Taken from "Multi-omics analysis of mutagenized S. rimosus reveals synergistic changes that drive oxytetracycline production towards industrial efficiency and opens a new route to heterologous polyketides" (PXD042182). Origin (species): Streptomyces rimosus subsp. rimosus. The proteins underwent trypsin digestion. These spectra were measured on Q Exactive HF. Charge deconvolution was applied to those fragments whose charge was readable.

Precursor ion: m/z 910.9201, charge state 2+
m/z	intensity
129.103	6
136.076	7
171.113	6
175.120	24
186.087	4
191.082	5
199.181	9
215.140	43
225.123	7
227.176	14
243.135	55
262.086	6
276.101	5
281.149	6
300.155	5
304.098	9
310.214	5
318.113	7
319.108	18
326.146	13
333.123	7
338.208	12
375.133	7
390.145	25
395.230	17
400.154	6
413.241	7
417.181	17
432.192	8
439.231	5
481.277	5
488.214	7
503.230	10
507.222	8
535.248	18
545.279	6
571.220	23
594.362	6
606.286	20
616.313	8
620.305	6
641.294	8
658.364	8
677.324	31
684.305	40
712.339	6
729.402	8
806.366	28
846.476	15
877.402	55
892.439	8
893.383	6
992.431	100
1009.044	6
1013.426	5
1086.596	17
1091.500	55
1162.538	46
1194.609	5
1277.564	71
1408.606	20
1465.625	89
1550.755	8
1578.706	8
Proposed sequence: ELIGMDAVDAEAAGSSER (secure)
Modified residues: none | Molecular formula: C73H121N21O31S | Monoisotopic mass: 1819.8258 Da | Precursor error: -0.1 ppm | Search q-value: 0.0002 | Neutral mass: 1819.826 Da | Order not fixed by the main ion series: E1-L2, G14-E17
Marked peaks: 175.12 (y1+), 535.25 (y5+), 606.29 (y6+), 677.32 (y7+), 806.37 (y8+), 877.40 (y9+), 992.43 (y10+), 1091.50 (y11+), 1162.54 (y12+), 1277.56 (y13+), 1408.61 (y14+), 1465.63 (y15+), 1578.71 (y16+), 243.14 (b2+), 413.24 (b4+), 225.12 (b2-H2O+), 338.21 (b3-H2O+), 395.23 (b4-H2O+), 641.29 (b6-H2O+), 712.34 (b7-H2O+), 215.14 (a2+), 171.11 (int IG), 199.18 (int LI-CO), 227.18 (int LI), 304.10 (int GMD), 318.11 (int MDA), 375.13 (int GMDA), 417.18 (int IGMD)